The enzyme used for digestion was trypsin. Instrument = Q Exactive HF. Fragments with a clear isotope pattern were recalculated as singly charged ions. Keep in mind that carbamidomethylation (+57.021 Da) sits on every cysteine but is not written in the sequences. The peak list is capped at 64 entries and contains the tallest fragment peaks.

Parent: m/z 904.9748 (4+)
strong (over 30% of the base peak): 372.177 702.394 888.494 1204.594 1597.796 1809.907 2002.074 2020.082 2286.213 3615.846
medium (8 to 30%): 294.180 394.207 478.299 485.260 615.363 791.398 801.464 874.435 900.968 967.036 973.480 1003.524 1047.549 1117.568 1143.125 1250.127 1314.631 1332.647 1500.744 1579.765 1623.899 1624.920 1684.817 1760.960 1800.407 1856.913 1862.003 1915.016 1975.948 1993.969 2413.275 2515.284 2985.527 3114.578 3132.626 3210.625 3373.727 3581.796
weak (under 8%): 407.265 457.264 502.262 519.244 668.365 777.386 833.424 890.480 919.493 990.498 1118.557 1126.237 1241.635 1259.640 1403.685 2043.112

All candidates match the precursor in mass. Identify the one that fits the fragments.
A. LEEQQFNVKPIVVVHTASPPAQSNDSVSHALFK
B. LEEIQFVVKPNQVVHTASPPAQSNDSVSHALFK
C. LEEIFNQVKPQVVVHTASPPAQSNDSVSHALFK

C - LEEIFNQVKPQVVVHTASPPAQSNDSVSHALFK. The counts of b and y ions that match are 27 for A, 29 for B and 32 for C.

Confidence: 0.99
Peaks accounted for: {"y(2)": 294.180, "b(3)": 372.177, "int. PPAQ": 394.207, "y(3)": 407.265, "a(4)": 457.264, "y(4)": 478.299, "b(4)": 485.260, "y(9)^2": 502.262, "int. EEIF": 519.244, "y(5)": 615.363, "y(6)": 702.394, "y(7)": 801.464, "b(7)": 874.435, "y(8)": 888.494, "b(17)^2": 967.036, "b(8)": 973.480, "y(9)": 1003.524, "y(10)": 1117.568, "b(21)^2": 1143.125, "y(11)": 1204.594, "b(23)-H2O^2": 1241.635, "y(24)-NH3^2": 1250.127, "y(12)-H2O": 1314.631, "y(12)": 1332.647, "y(13)": 1403.685, "y(14)": 1500.744, "y(15)-H2O": 1579.765, "y(15)": 1597.796, "b(14)": 1623.899, "y(16)": 1684.817, "b(15)": 1760.960, "y(18)": 1856.913, "b(16)": 1862.003, "b(17)-H2O": 1915.016, "y(19)-H2O": 1975.948, "y(19)": 1993.969, "b(18)-H2O": 2002.074, "b(18)": 2020.082, "b(22)": 2413.275, "y(28)": 2985.527, "y(29)-H2O": 3114.578, "y(29)": 3132.626, "b(30)": 3210.625}